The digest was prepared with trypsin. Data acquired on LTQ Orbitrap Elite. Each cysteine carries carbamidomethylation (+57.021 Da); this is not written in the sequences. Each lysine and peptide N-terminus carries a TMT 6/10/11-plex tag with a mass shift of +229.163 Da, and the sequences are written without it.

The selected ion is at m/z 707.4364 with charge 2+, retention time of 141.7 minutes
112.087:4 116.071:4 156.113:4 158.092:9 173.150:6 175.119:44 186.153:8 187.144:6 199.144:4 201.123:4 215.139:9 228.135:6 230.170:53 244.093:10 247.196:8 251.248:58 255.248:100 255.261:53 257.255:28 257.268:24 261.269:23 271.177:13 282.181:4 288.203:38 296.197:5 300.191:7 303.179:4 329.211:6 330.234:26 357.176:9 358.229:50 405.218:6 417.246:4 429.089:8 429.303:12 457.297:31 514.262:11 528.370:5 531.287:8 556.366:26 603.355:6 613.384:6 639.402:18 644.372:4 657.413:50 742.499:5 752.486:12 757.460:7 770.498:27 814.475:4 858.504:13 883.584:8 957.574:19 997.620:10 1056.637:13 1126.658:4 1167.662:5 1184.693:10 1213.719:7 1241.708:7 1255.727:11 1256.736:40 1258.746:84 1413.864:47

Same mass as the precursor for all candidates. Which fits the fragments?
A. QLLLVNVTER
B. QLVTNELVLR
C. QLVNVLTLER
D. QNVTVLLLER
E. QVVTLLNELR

The answer is E. Matched b and y fragment ions: 3 for A, 5 for B, 5 for C, 5 for D and 17 for E.

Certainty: 99%
What each peak is:
175.119 → y1
288.203 → y2
417.246 → y3
531.287 → y4
644.372 → y5
757.460 → y6
858.504 → y7
957.574 → y8
1056.637 → y9
358.229 → b1
457.297 → b2
556.366 → b3
657.413 → b4
770.498 → b5
883.584 → b6
997.620 → b7
1126.658 → b8
158.092 → y1-17
271.177 → y2-17
514.262 → y4-17
639.402 → b4-18
752.486 → b5-18
330.234 → a1
429.303 → a2
528.370 → a3
742.499 → a5
1413.864 → p
187.144 → internal TL-28
199.144 → internal VV
201.123 → internal VT
215.139 → internal TL
228.135 → internal LN
244.093 → internal NE
282.181 → internal VVT-18
300.191 → internal VVT
357.176 → internal LNE
112.087 → imm R-17
230.170 → tag ion